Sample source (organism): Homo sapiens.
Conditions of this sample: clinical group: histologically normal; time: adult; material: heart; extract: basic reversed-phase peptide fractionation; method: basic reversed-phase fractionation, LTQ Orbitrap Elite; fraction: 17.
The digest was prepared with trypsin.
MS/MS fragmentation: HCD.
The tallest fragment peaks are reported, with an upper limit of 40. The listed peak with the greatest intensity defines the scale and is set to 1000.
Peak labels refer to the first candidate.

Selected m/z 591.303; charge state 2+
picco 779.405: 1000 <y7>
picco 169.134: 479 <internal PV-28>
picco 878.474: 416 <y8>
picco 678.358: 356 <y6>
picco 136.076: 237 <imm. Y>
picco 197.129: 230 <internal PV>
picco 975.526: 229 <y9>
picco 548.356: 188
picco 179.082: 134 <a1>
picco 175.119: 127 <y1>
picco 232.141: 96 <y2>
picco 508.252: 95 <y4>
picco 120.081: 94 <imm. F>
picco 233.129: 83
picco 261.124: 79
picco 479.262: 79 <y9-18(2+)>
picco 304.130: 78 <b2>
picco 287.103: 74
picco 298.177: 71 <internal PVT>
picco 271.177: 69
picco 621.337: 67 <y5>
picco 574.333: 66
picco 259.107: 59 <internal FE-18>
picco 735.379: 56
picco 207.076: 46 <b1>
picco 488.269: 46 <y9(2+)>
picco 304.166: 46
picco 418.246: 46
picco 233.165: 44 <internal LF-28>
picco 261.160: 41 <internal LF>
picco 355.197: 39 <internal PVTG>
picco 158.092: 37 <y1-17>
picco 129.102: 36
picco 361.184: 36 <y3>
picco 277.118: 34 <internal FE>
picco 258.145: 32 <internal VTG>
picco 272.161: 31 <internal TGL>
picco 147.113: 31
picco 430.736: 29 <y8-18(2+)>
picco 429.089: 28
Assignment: (carb)-YPVTGLFEGR [secure, 99%]
Modifications: carbamylation on the N-terminus
Elemental formula: C54H80N14O16
Monoisotopic mass: 1180.5877 Da
Explained intensity: 84%
Protein: Myomesin-2 (MYOM2, P54296)
Neutral mass: 1180.591 Da